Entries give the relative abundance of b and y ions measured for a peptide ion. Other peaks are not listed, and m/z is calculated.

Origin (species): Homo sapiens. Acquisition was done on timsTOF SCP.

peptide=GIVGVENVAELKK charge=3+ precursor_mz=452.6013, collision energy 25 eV
327.203 57 b4
388.292 57 y3
465.766 47 y8++
515.301 20 y9++
517.334 54 y4
543.811 99 y10++
588.372 100 y5
593.346 88 y11++
669.357 56 b7
687.440 61 y6
801.483 32 y7
930.525 63 y8
1086.615 54 y10

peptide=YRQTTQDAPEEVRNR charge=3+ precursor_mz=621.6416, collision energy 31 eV
337.191 66 y5++
401.712 24 y6++
485.757 100 y8++
531.254 71 b9++
544.331 29 y4
607.300 9 y10++
650.326 42 b5
657.823 49 y11++
772.377 18 y13++
844.903 29 b14++
893.411 33 b7
899.469 21 y7
964.448 25 b8

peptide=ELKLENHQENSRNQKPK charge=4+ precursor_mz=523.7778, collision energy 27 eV
243.134 20 b2
244.166 22 y2
307.181 32 b5++
371.229 24 b3
372.261 27 y3
429.251 43 y7++
432.732 27 b7++
484.313 24 b4
486.273 87 y8++
496.762 42 b8++
500.319 24 y4
550.794 46 y9++
561.283 31 b9++
613.356 22 b5
614.362 23 y5
614.823 100 y10++
618.304 12 b10++
661.820 36 b11++
683.353 36 y11++
727.398 15 b6
739.871 28 b12++
740.374 22 y12++
796.892 24 b13++
804.896 39 y13++
857.495 7 y7
860.922 36 b14++
861.438 18 y14++
864.457 22 b7
971.538 27 y8
1100.581 19 y9

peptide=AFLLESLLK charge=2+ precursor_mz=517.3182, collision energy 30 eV
219.113 100 b2
332.197 73 b3
460.313 57 y4
589.356 60 y5
702.440 84 y6
815.524 63 y7
962.592 79 y8

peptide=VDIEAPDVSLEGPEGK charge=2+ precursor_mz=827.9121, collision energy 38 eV
328.187 37 b3
333.177 36 y3
430.230 17 y4
457.229 89 b4
487.251 47 y5
528.266 100 b5
616.294 23 y6
625.319 17 b6
729.378 23 y7
740.346 32 b7
816.410 23 y8
839.415 28 b8
915.478 18 y9
926.447 14 b9
1030.505 13 y10
1039.531 16 b10
1127.558 43 y11
1168.573 18 b11
1198.595 30 y12
1327.638 27 y13

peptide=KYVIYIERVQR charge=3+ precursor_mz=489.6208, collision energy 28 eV
292.166 22 b2
303.178 26 y2
391.234 30 b3
400.741 60 y6++
402.246 32 y3
482.272 62 y7++
504.318 26 b4
538.814 43 y8++
558.347 9 y4
588.348 100 y9++
646.872 42 b10++
669.880 84 y10++
687.390 40 y5
963.537 30 y7
1076.621 41 y8

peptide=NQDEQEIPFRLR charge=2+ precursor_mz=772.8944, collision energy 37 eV
358.136 100 b3
487.178 82 b4
591.373 70 y4
688.425 58 y5
744.279 87 b6

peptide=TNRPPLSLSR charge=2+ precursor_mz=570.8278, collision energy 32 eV
372.199 100 b3
375.235 83 y3
462.267 66 y4
469.252 51 b4
575.351 52 y5
672.404 63 y6
679.389 21 b6
766.421 47 b7
769.457 95 y7
879.505 63 b8
966.537 37 b9

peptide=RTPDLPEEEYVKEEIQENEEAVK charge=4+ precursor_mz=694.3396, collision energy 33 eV
405.211 65 b7++
446.261 65 y4
469.733 67 b8++
470.236 61 b4
473.727 76 y8++
583.320 100 b5
689.346 53 y6
772.894 43 y13++
809.415 38 b7
818.389 11 y7
858.410 69 b14++
914.952 32 b15++
938.458 34 b8
946.448 57 y8
1047.989 48 y17++
1067.500 42 b9
1188.574 32 y10

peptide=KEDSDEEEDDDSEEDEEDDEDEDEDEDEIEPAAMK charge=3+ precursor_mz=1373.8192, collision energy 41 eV
278.153 96 y2
517.280 100 y5
646.323 67 y6
833.316 91 b7
1192.412 67 b10
1363.493 92 y23++
1372.434 23 b23++
1376.589 20 y12